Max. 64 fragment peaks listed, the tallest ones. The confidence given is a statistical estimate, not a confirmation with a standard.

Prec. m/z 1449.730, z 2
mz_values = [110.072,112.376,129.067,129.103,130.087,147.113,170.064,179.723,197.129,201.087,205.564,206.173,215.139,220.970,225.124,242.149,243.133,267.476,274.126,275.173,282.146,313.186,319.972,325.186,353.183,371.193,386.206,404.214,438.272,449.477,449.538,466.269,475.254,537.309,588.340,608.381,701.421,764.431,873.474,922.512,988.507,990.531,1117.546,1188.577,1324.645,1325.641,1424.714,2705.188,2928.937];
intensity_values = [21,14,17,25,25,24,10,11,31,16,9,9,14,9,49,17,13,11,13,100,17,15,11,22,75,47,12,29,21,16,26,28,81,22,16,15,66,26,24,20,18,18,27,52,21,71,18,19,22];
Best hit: (carb)-AFSRC(cam)KEIGAIAQVHAENGDLIAEGAK (confidence 90%)
Elemental formula: C123H200N38O41S | Theoretical neutral mass: 2897.4454 Da | Explained intensity: 40% | From protein: Dihydropyrimidinase (DPYS, Q14117)
Ion assignments: y3 at 275.173 | y5 at 475.254 | y7 at 701.421 | int(EIGA) at 371.193 | y4 at 404.214 | y1-17 at 130.087 | y1-18 at 129.103 | y1 at 147.113 | y9 at 873.474 | y13 at 1324.645 | imm. H at 110.072 | int(IGA) at 242.149 | y6 at 588.340 | int(IAQ) at 313.186 | y4-18 at 386.206

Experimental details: Source species: Homo sapiens. MS2 fragmentation method: HCD.